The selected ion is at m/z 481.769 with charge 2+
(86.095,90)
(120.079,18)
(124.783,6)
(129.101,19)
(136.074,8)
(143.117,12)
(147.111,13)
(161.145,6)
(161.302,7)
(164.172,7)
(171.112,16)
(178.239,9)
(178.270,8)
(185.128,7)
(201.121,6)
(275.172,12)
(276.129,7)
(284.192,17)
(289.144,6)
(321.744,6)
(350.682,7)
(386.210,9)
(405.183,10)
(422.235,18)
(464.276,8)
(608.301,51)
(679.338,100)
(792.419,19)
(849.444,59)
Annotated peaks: 86.095 (imm(L/I)), 120.079 (imm(F)), 129.101 (y1-H2O), 143.117 (a2), 147.111 (y1), 171.112 (b2), 185.128 (internal-IA), 275.172 (y2), 284.192 (b3), 422.235 (y3), 608.301 (y5), 679.338 (y6), 792.419 (y7), 849.444 (y8)
Sequence: LGIAGEFQK
Match probability: 99%
Other candidates: nothing close
Modified residues: none
Theoretical neutral mass: 961.5233 Da
Explained intensity: 80%
Bond coverage: 7 of 8
Order not fixed by the main ion series: G5-E6

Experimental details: Sample conditions: organism: Saccharomyces cerevisiae. Digested with trypsin. The data were collected using HCD fragmentation.